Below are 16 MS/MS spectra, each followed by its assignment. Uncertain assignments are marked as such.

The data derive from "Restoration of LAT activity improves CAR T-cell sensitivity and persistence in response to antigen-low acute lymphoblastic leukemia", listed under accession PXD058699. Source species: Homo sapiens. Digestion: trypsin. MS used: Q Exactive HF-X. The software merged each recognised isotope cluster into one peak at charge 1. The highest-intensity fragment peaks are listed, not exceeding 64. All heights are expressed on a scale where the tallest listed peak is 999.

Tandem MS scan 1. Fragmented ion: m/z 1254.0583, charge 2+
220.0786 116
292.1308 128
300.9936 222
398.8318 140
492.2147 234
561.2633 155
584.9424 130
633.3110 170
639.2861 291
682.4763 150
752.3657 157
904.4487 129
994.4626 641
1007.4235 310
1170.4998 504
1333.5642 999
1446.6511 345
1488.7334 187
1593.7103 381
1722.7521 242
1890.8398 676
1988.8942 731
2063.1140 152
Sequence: ALAPS(ph)PPAEFIYYC(cam)VDEDELK
Probability: 90%
Stretches of unproven order: A1-S5, P7-A8, C14-D16, E17-K21
Peak assignments: 633.3110: y5 | 1007.4235: y8 | 1170.4998: y9 | 1333.5642: y10 | 1446.6511: y11 | 1593.7103: y12 | 1722.7521: y13 | 1890.8398: y15 | 994.4626: y16 2+

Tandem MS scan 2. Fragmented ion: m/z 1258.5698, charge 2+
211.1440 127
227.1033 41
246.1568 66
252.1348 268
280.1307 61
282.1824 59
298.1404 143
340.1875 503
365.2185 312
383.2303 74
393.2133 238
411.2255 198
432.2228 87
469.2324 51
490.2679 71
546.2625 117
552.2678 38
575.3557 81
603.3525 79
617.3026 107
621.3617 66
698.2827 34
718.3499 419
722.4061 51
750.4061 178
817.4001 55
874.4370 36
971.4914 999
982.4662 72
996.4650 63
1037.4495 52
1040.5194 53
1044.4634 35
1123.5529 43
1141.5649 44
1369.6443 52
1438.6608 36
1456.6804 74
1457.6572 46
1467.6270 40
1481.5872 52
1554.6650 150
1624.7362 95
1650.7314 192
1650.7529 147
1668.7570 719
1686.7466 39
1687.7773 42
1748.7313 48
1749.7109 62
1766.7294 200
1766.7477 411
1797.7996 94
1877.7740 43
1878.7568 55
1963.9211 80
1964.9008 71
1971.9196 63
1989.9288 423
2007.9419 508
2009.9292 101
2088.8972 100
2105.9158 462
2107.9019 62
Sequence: EPALPLEPDSGGNTS(ph)PGVTANGEAR
Probability: 95%
Stretches of unproven order: E1-P2, P5-L6, P8-D9, G11-S15, G17-V18, G22-E23, A24-R25
Peak assignments: 246.1568: y2 | 432.2228: y4 | 546.2625: y5 | 617.3026: y6 | 718.3499: y7 | 874.4370: y9 | 971.4914: y10 | 1467.6270: y15 | 1554.6650: y16 | 1766.7294: y18 | 2105.9158: y21 | 227.1033: b2 | 298.1404: b3 | 411.2255: b4 | 621.3617: b6 | 750.4061: b7 | 1040.5194: y11-H3PO4 | 1141.5649: y12-H3PO4 | 1369.6443: y15-H3PO4 | 1456.6804: y16-H3PO4 | 1668.7570: y18-H3PO4 | 1748.7313: y18-H2O | 1749.7109: y18-NH3 | 1797.7996: y19-H3PO4 | 1877.7740: y19-H2O | 1878.7568: y19-NH3 | 2007.9419: y21-H3PO4 | 2088.8972: y21-NH3 | 1044.4634: y21-H2O 2+ | 280.1307: b3-H2O | 393.2133: b4-H2O | 490.2679: b5-H2O | 603.3525: b6-H2O | 383.2303: a4 | 722.4061: a7 | 211.1440: LP internal | 282.1824: PAL internal | 340.1875: PLE internal | 552.2678: PLEPD internal

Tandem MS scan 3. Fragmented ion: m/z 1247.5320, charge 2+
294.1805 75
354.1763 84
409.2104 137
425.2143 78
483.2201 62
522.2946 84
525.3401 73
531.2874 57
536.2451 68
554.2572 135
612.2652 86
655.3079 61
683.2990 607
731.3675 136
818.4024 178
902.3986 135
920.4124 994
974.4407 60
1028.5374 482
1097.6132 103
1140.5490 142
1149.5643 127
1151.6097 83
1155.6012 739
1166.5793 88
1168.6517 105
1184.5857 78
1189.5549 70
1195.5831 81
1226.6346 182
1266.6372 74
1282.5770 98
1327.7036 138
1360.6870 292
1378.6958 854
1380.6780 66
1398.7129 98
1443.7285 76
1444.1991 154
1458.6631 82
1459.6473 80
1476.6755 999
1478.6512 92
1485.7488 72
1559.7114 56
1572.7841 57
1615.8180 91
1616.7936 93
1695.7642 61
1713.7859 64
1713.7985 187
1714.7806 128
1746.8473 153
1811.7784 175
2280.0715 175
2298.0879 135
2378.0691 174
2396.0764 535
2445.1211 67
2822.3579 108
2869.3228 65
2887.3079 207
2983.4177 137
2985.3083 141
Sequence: APAGQEEPGT(ph)PPSS(ph)PLSAEQLDR
Probability: 75%
Not ruled out: APAGQEEPGT(ph)PPS(ph)SPLSAEQLDR (15%)
Peak assignments for the leading candidate: 531.2874: y4 | 731.3675: y6 | 818.4024: y7 | 1028.5374: y9 | 1282.5770: y11 | 1476.6755: y13 | 425.2143: b5 | 554.2572: b6 | 683.2990: b7 | 1184.5857: y11-H3PO4 | 1378.6958: y13-H3PO4 | 1458.6631: y13-H2O | 1459.6473: y13-NH3 | 1559.7114: y14-H3PO4 | 1713.7859: y16-H3PO4 | 536.2451: b6-H2O | 920.4124: b10-H3PO4 | 655.3079: a7 | 354.1763: PAGQ internal | 483.2201: PAGQE internal | 612.2652: PAGQEE internal | 1714.7806: y16-H3PO4 M+1

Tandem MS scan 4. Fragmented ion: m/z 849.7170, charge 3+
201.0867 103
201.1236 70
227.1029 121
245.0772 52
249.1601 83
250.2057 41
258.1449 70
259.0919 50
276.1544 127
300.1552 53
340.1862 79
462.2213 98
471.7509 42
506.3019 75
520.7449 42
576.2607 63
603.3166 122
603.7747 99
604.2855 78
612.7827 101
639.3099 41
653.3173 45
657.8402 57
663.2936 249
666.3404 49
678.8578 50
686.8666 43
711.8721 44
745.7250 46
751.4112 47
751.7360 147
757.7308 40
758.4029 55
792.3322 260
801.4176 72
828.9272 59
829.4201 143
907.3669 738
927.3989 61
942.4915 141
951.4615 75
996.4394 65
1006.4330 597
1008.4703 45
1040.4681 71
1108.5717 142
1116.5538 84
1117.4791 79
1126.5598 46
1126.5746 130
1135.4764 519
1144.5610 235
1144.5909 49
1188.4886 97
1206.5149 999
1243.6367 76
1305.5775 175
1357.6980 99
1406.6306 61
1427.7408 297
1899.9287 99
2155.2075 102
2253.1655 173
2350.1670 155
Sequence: LYKS(ph)EPELTTVAEVDESNGEEK
Probability: 99%
Stretches of unproven order: L1-E7, G19-E20, E21-K22
Peak assignments: 276.1544: y2 | 462.2213: y4 | 576.2607: y5 | 663.2936: y6 | 792.3322: y7 | 907.3669: y8 | 1006.4330: y9 | 1135.4764: y10 | 1206.5149: y11 | 1305.5775: y12 | 1406.6306: y13 | 927.3989: b7 | 1040.4681: b8 | 520.7449: b8 2+ | 258.1449: y2-H2O | 1117.4791: y10-H2O | 1188.4886: y11-H2O | 603.3166: b5-H3PO4 | 829.4201: b7-H3PO4 | 942.4915: b8-H3PO4 | 471.7509: b8-H3PO4 2+ | 1144.5909: b10-H3PO4 | 612.7827: b10-H2O 2+ | 1243.6367: b11-H3PO4 | 657.8402: b12-H3PO4 2+ | 249.1601: a2 | 201.0867: AE internal | 201.1236: TV internal | 227.1029: EP internal | 245.0772: DE internal | 259.0919: EE internal | 300.1552: VAE internal | 340.1862: PEL internal

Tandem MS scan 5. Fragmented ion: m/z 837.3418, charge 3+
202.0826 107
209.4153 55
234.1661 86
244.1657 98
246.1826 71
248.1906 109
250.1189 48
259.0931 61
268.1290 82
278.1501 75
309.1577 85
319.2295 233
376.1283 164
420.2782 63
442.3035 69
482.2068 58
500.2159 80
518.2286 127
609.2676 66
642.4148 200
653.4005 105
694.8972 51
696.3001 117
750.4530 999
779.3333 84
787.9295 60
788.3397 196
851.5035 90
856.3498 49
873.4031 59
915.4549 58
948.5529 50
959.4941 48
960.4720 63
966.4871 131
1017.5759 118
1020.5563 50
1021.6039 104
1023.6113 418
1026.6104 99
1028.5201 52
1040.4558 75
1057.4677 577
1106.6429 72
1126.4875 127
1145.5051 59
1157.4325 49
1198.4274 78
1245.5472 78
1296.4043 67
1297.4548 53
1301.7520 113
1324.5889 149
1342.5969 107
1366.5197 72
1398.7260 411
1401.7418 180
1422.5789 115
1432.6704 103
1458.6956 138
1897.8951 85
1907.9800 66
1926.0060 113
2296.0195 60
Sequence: SNS(ph)QSDSHDEEVS(ph)PTPPNPVVK
Probability: 35%
Not ruled out: SNSQS(ph)DSHDEEVS(ph)PTPPNPVVK (35%); SNSQSDS(ph)HDEEVS(ph)PTPPNPVVK (15%); S(ph)NSQSDSHDEEVS(ph)PTPPNPVVK (5%)
Peak assignments for the leading candidate: 246.1826: y2 | 442.3035: y4 | 653.4005: y6 | 750.4530: y7 | 851.5035: y8 | 948.5529: y9 | 202.0826: b2 | 1296.4043: b11 | 1017.5759: y10-H3PO4 | 1198.4274: b11-H3PO4 | 309.1577: PPN internal

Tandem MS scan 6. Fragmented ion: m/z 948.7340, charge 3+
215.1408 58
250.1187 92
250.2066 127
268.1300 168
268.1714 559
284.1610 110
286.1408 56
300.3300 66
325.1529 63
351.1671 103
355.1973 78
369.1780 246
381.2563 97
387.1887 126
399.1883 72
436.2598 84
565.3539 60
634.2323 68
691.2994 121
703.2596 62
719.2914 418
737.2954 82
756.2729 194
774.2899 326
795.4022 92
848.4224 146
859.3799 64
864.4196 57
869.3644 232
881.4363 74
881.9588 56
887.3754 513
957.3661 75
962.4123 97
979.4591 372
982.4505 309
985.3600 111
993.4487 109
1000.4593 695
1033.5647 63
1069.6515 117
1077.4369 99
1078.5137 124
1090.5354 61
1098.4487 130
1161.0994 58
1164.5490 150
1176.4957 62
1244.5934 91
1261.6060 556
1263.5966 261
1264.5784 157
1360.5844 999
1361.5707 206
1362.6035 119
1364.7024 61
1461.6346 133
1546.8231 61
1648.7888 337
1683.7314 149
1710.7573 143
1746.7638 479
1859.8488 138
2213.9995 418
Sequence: no confident match

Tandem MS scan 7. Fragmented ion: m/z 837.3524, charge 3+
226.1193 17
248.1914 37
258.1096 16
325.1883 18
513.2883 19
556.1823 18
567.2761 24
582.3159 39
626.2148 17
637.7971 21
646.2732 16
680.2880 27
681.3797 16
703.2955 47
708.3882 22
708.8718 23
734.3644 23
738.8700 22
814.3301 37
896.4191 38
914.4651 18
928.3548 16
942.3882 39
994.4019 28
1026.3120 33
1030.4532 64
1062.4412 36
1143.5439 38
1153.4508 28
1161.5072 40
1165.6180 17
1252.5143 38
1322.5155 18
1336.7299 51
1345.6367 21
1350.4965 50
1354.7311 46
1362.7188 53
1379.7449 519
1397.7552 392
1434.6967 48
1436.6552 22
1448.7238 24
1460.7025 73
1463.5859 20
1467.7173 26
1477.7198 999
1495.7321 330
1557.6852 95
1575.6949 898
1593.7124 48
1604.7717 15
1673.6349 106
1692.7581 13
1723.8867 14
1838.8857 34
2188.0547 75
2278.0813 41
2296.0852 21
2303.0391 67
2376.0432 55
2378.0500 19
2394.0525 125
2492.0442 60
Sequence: no confident match

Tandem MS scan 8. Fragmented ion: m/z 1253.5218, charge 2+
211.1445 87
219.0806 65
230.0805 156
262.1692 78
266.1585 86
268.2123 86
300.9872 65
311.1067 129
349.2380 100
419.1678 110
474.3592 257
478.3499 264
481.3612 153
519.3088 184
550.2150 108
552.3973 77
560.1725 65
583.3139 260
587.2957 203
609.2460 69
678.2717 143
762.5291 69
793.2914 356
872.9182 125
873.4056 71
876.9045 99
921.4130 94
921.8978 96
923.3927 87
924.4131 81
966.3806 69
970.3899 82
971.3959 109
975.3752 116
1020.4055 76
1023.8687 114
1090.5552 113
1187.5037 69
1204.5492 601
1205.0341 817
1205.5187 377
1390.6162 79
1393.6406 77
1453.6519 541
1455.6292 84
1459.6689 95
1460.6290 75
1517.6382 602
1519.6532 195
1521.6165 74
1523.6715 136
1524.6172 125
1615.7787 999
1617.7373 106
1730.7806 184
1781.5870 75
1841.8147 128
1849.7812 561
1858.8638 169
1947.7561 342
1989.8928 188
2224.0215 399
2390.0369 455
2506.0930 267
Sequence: DS(ph)PHMQDPNQADEEAMTQIIR
Probability: 90%
Stretches of unproven order: D1-S2, P3-H4, P8-D12, E13-R21
Peak assignments: 1090.5552: y9 | 1615.7787: y14 | 1730.7806: y15 | 1858.8638: y16 | 1989.8928: y17 | 2224.0215: y19 | 1841.8147: y16-NH3 | 921.4130: y16-NH3 2+ | 1187.5037: y20-NH3 2+ | 419.1678: b4-H3PO4 | 550.2150: b5-H3PO4 | 678.2717: b6-H3PO4 | 793.2914: b7-H3PO4 | 1204.5492: p-H3PO4 2+ | 609.2460: PHMQD internal

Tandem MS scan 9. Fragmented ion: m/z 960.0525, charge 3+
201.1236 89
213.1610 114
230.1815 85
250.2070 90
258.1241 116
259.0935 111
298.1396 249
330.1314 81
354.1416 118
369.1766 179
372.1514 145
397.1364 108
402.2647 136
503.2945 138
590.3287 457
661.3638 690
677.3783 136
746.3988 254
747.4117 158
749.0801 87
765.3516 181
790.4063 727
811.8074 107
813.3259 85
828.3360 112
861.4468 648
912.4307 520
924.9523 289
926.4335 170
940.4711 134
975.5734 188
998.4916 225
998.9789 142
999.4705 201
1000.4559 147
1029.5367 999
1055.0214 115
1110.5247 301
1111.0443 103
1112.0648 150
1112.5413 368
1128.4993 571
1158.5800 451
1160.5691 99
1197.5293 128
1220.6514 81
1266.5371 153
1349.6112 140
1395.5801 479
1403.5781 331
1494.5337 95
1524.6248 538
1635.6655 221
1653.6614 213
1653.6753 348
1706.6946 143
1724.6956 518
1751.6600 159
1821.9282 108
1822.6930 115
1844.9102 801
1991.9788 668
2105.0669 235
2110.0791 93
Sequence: VIGQDHDFSES(ph)S(ph)EEEAPAEASSGALR
Probability: 95%
Stretches of unproven order: V1-I2, G3-D7, S11-E14, A16-P17, S22-R26
Peak assignments: 503.2945: y5 | 590.3287: y6 | 661.3638: y7 | 790.4063: y8 | 861.4468: y9 | 1029.5367: y11 | 1158.5800: y12 | 213.1610: b2 | 765.3516: b7 | 912.4307: b8 | 999.4705: b9 | 1128.4993: b10 | 1197.5293: b11-H3PO4 | 811.8074: b14-H3PO4 2+ | 1751.6600: b15-H3PO4 | 1822.6930: b16-H3PO4 | 298.1396: EAP internal | 330.1314: EEA internal | 369.1766: EAPA internal

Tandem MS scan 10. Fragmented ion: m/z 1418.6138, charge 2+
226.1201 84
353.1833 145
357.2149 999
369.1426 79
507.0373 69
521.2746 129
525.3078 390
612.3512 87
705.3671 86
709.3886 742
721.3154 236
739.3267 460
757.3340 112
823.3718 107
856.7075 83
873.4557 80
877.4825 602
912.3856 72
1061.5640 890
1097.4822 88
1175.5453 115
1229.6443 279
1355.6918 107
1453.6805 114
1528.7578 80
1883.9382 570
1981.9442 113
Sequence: STS(ph)PSDSLPC(cam)SLAGS(ph)PAPSPAPSPAPAGL
Probability: 40%
Not ruled out: STSPSDS(ph)LPC(cam)SLAGS(ph)PAPSPAPSPAPAGL (20%); STSPS(ph)DSLPC(cam)SLAGS(ph)PAPSPAPSPAPAGL (10%); S(ph)TSPSDSLPC(cam)SLAGS(ph)PAPSPAPSPAPAGL (10%)
Peak assignments for the leading candidate: 357.2149: y4 | 525.3078: y6 | 709.3886: y8 | 877.4825: y10 | 1061.5640: y12 | 1229.6443: y14 | 1453.6805: y16 | 1981.9442: y21 | 1355.6918: y16-H3PO4 | 1883.9382: y21-H3PO4 | 757.3340: b8-H3PO4 | 226.1201: PAG internal | 353.1833: PAPS internal | 521.2746: PAPSPA internal

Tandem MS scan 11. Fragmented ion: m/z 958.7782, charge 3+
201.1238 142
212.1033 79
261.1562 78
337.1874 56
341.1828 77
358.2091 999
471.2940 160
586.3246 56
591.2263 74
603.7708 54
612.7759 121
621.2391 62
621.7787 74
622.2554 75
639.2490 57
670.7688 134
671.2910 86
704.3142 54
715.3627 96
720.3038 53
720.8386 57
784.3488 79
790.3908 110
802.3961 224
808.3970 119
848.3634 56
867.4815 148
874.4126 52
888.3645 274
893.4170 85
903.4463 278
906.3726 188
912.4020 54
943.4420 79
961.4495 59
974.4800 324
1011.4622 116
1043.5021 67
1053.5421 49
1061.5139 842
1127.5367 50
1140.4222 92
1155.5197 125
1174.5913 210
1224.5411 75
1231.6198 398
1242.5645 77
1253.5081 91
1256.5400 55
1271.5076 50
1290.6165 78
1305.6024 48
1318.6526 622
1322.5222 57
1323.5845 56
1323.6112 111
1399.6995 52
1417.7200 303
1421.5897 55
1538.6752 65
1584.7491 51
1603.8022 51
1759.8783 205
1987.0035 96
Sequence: EVS(ph)SRPST(ph)PGLSVVSGISATSEDIPNK
Probability: 45%
Not ruled out: EVSS(ph)RPST(ph)PGLSVVSGISATSEDIPNK (20%); EVS(ph)SRPS(ph)TPGLSVVSGISATSEDIPNK (15%); EVSS(ph)RPS(ph)TPGLSVVSGISATSEDIPNK (10%)
Peak assignments for the leading candidate: 261.1562: y2 | 358.2091: y3 | 471.2940: y4 | 586.3246: y5 | 715.3627: y6 | 802.3961: y7 | 903.4463: y8 | 974.4800: y9 | 1061.5139: y10 | 1174.5913: y11 | 1231.6198: y12 | 1318.6526: y13 | 1417.7200: y14 | 1323.6112: y25 2+ | 639.2490: b5 | 1271.5076: b11 | 341.1828: y3-NH3 | 1043.5021: y10-H2O | 1399.6995: y14-H2O | 621.2391: b5-H2O | 906.3726: b8-H3PO4 | 1140.4222: b10-H2O | 1253.5081: b11-H2O | 670.7688: b12-H2O 2+ | 720.3038: b13-H2O 2+ | 1538.6752: b14-H2O | 201.1238: a2 | 212.1033: PN internal

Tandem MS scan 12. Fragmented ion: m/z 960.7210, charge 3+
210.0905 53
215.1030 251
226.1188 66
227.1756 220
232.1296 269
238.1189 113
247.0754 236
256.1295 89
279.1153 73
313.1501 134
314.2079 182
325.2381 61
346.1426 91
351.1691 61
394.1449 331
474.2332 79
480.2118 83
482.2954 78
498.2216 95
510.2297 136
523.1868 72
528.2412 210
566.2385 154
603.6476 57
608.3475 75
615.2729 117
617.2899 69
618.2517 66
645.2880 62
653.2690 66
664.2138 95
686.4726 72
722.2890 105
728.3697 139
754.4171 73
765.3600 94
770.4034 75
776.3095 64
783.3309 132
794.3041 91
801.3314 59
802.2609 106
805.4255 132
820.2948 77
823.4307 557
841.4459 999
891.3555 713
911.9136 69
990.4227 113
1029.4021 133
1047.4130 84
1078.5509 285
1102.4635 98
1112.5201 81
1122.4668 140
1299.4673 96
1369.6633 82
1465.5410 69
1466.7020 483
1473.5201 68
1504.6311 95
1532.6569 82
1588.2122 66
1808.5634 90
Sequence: LLSPAGSSGAPAS(ph)PAC(cam)SS(ph)PPSSEFMDVN
Probability: 60%
Not ruled out: LLSPAGSSGAPAS(ph)PAC(cam)S(ph)SPPSSEFMDVN (10%); LLSPAGSSGAPASPAC(cam)S(ph)S(ph)PPSSEFMDVN (5%)
Peak assignments for the leading candidate: 232.1296: y2 | 1122.4668: y10 | 227.1756: b2 | 314.2079: b3 | 482.2954: b5 | 770.4034: b9 | 841.4459: b10 | 1504.6311: b16 | 215.1030: y2-NH3 | 608.3475: b7-H2O | 823.4307: b10-H2O | 1078.5509: b13-H3PO4 | 226.1188: PAG internal | 238.1189: SPA-H2O internal | 256.1295: SPA internal | 313.1501: SPAG internal | 346.1426: MDV internal | 394.1449: FMD internal | 498.2216: PPSSE internal | 523.1868: EFMD internal | 645.2880: PPSSEF internal | 664.2138: PAS(ph)PAC(cam) internal

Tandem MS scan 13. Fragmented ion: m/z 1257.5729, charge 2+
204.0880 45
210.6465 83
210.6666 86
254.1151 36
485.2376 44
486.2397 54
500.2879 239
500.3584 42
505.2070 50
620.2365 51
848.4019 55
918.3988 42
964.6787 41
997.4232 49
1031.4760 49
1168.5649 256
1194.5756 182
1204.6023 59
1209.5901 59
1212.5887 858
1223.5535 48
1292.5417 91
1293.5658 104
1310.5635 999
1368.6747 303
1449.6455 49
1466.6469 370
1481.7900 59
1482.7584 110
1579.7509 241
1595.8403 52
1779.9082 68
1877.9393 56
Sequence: SFNSDSPSIIGVPSETQTS(ph)PVER
Probability: 50%
Peak assignments: 500.2879: y4 | 997.4232: y8 | 1310.5635: y11 | 1466.6469: y13 | 1579.7509: y14 | 1204.6023: b12 | 1212.5887: y11-H3PO4 | 1292.5417: y11-H2O | 1293.5658: y11-NH3 | 1368.6747: y13-H3PO4 | 1449.6455: y13-NH3 | 1481.7900: y14-H3PO4 | 620.2365: b6-H2O | 918.3988: b9-NH3 | 1031.4760: b10-NH3

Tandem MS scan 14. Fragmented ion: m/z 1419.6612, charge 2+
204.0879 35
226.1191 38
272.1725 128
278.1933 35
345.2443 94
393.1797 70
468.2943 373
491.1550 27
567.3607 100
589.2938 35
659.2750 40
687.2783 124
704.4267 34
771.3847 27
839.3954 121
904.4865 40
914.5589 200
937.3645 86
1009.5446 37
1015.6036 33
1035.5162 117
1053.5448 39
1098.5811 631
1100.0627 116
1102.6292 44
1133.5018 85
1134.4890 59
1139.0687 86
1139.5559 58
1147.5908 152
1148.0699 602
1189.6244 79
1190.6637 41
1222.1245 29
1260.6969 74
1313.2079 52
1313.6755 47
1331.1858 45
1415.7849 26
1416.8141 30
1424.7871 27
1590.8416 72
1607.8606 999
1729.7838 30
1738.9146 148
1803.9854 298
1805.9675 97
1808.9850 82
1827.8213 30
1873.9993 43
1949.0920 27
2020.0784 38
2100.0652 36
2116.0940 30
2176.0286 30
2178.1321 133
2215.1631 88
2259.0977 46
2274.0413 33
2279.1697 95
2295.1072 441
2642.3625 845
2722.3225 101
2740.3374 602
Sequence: ISYT(ph)PPES(ph)PVPSYASSTPLHVPVPR
Probability: 40%
Not ruled out: IS(ph)YTPPES(ph)PVPSYASSTPLHVPVPR (35%); ISY(ph)TPPES(ph)PVPSYASSTPLHVPVPR (10%)
Peak assignments for the leading candidate: 272.1725: y2 | 468.2943: y4 | 567.3607: y5 | 704.4267: y6 | 914.5589: y8 | 1015.6036: y9 | 1102.6292: y10 | 1260.6969: y12 | 1607.8606: y15 | 1803.9854: y17 | 1590.8416: y15-NH3 | 1098.5811: y21-H3PO4 2+ | 1139.0687: y21-NH3 2+ | 937.3645: b8-H3PO4 | 1133.5018: b10-H3PO4 | 491.1550: PPES(ph) internal | 687.2783: PPES(ph)PV internal

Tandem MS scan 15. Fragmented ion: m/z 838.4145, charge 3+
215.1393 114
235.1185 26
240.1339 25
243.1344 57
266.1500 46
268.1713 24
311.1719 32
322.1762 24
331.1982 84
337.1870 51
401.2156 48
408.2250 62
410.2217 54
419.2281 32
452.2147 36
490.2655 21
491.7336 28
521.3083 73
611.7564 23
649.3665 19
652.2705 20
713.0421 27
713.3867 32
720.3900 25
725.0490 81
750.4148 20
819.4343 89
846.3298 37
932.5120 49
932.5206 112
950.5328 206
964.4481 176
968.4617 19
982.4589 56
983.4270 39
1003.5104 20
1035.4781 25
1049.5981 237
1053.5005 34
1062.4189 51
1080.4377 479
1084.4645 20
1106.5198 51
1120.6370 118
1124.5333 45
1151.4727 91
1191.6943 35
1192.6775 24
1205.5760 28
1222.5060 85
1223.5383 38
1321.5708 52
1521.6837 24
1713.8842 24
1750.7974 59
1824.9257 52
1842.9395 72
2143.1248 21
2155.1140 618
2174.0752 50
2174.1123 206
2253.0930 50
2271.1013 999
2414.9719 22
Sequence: ELPPAAAIGATSLVAAPHSSSSS(ph)PSK
Probability: 50%
Not ruled out: ELPPAAAIGATSLVAAPHSSS(ph)SSPSK (10%); ELPPAAAIGATSLVAAPHSSSS(ph)SPSK (10%); ELPPAAAIGATSLVAAPHSS(ph)SSSPSK (10%)
Peak assignments for the leading candidate: 331.1982: y3 | 846.3298: y8 | 1080.4377: y10 | 1151.4727: y11 | 1222.5060: y12 | 611.7564: y12 2+ | 1321.5708: y13 | 1521.6837: y15 | 1750.7974: y18 | 2174.0752: y23 | 2271.1013: y24 | 243.1344: b2 | 1192.6775: b13 | 982.4589: y10-H3PO4 | 1062.4189: y10-H2O | 491.7336: y10-H3PO4 2+ | 1053.5005: y11-H3PO4 | 1124.5333: y12-H3PO4 | 2253.0930: y24-H2O | 322.1762: b3-H2O | 419.2281: b4-H2O | 490.2655: b5-H2O | 215.1393: a2 | 235.1185: PH internal | 240.1339: PAA internal | 266.1500: PPA internal | 311.1719: PAAA internal | 337.1870: PPAA internal | 408.2250: PPAAA internal | 521.3083: PPAAAI internal

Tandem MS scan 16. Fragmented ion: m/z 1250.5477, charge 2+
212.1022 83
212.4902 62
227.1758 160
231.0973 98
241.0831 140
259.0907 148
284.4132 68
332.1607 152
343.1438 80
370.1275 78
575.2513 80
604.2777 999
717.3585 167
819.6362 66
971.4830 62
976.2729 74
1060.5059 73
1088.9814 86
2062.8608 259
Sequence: ILLPSFQDS(ph)EDDDDILPNMDK
Probability: 45%
Not ruled out: ILLPS(ph)FQDSEDDDDILPNMDK (45%)
Peak assignments for the leading candidate: 604.2777: y5 | 717.3585: y6 | 1060.5059: y9 | 227.1758: b2 | 2062.8608: y18-H3PO4 | 212.1022: PN internal | 332.1607: PSF internal | 343.1438: PNM internal